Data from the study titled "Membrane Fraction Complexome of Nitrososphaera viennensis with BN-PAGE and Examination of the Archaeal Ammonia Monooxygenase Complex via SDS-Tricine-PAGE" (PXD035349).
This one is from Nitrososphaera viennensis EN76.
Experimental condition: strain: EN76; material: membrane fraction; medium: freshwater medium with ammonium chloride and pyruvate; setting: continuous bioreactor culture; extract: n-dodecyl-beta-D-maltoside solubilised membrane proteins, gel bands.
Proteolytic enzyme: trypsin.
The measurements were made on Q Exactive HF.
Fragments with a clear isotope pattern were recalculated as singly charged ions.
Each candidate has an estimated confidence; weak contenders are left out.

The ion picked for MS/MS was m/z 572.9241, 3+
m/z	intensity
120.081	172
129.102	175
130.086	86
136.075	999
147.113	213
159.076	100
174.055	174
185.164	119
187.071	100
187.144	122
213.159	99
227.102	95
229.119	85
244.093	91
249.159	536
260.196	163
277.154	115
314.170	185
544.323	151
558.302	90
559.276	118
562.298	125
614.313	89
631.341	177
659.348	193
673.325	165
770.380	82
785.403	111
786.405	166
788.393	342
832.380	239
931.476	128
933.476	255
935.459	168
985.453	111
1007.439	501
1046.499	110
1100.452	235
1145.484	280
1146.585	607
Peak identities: 147.113 y1 +K | 260.196 y2 +L | 544.323 y4 +HF | 659.348 y5 +N(deam) | 788.393 y6 +E | 935.459 y7 +F | 277.154 b2 +YL | 129.102 y1-H2O | 130.086 y1-NH3 | 770.380 y6-H2O | 249.159 a2 | 244.093 int DAG | 120.081 imm F | 136.075 imm Y
Peptide matches:
#1 YLDAGDM(ox)FEN(deam)HFLK, probability 0.99
Modifications: oxidation on M7 and deamidation on N10
Molecular formula: C78H109N17O25S
Theoretical neutral mass: 1715.7501 Da
Matched intensity: 43%
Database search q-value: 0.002
Organism: Nitrososphaera viennensis
Stretches of unproven order: Y1-L2, D3-M7, H11-F12